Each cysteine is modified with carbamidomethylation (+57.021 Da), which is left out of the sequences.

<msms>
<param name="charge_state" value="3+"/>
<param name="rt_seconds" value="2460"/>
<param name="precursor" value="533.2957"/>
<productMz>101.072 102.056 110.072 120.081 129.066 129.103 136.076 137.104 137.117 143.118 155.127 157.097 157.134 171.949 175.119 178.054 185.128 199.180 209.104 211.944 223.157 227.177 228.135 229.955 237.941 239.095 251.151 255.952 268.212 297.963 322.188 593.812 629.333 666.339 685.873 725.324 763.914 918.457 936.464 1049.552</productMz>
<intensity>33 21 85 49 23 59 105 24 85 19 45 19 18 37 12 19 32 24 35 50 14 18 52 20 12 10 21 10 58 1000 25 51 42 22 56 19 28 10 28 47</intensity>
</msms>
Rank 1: AGVLAHLEEER[Label:13C(6)15N(4)]DLK[Label:13C(6)15N(2)]
ID confidence: firm, 99%
Mods: a heavy SILAC label on R11 and a heavy SILAC label on K14
Calculated mass: 1596.8590 Da
Precursor mass error: +3.9 ppm
Bonds covered: 9 of 13
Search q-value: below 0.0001
Measured neutral mass: 1596.865 Da
Residues the ladder does not order: E8-D12
Peaks accounted for: a2 at 101.072; imm. E at 102.056; imm. H at 110.072; b2 at 129.066; y1-H2O at 137.117; y1 at 155.127; b3 at 228.135; y2 at 268.212; LAH internal at 322.188; y9 2+ at 593.812; y10 2+ at 629.333; y11 2+ at 685.873; y13 2+ at 763.914; y7-H2O at 918.457; y7 at 936.464; y8 at 1049.552

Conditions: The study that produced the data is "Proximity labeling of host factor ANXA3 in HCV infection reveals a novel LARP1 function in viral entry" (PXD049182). Sample conditions: organism: Homo sapiens; hepatitis C virus; strain: Huh7.5; material: cell lysate streptavidin pull-down; extract: biotinylated proteins, streptavidin enrichment, in-gel trypsin digest. Digest: trypsin. Tandem mass spectra were obtained on Q Exactive by means of HCD fragmentation.